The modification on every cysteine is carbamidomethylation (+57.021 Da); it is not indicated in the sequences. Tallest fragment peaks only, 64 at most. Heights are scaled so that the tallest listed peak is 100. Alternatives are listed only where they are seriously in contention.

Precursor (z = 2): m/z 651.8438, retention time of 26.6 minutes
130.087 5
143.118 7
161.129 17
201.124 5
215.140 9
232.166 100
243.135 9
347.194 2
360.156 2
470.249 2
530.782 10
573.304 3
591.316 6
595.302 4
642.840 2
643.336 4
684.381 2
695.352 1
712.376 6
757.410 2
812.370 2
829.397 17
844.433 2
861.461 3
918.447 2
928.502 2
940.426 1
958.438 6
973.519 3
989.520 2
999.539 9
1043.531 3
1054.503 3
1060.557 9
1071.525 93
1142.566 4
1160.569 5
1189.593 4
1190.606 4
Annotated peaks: no ion series assigned
First choice: no peptide assigned
Observed mass: 1301.673 Da

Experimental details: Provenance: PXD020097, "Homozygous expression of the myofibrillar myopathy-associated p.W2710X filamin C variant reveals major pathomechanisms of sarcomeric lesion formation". This sample is of Mus musculus origin. The digest was prepared with trypsin. The instrument in this experiment was Q Exactive.